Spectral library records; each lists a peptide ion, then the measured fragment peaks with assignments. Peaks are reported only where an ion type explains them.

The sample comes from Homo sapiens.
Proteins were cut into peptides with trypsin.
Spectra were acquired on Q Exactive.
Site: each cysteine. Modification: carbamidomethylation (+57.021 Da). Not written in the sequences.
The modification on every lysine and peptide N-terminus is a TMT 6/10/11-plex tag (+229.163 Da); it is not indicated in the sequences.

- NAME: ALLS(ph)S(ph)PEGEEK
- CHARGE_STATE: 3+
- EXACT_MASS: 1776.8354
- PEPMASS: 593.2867
#ProductMz  RelativeIntensity  Annotation
230.170  97  tag ion
273.211  15  a1
301.206  46  b1
376.275  100  y1
386.295  11  a2
414.290  65  b2
487.308  14  y2-H2O
505.317  46  y2
527.374  33  b3
634.356  17  y3
673.372  12  y4-H2O
691.381  41  y4
802.414  12  y5-H2O
Probability: 99%

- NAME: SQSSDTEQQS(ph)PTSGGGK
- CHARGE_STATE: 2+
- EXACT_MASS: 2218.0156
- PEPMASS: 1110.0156
#ProductMz  RelativeIntensity  Annotation
230.170  100  tag ion
289.206  12  a1
317.202  22  b1
376.275  26  y1
417.264  11  a2
427.250  8  b2-H2O
433.297  11  y2
445.258  21  b2
490.319  18  y3
504.297  9  a3
532.293  15  b3
547.340  39  y4
591.330  7  a4
619.322  7  b4
634.369  33  y5
716.339  7  b5-H2O
734.350  65  b5
735.418  7  y6
807.406  7  a6
832.470  69  y7
835.397  13  b6
901.492  16  y8-H3PO4
936.447  16  a7
946.426  6  b7-H2O
964.439  29  b7
1061.025  28  parent-H3PO4++
1064.504  9  a8
1074.484  6  b8-H2O
1092.496  21  b8
1220.556  12  b9
1289.576  18  b10-H3PO4
Probability: 99%

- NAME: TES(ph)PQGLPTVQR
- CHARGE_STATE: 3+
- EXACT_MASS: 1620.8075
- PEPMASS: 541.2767
#ProductMz  RelativeIntensity  Annotation
175.119  37  y1
230.170  57  tag ion
286.151  18  y2-NH3
331.217  18  b1
402.246  17  y3
460.259  15  b2
503.293  28  y4
529.281  49  b3-H3PO4
582.340  9  y5-H2O
583.318  9  y5-NH3
600.345  100  y5
754.389  13  b5-H3PO4
770.451  25  y7
811.413  28  b6-H3PO4
Probability: 99%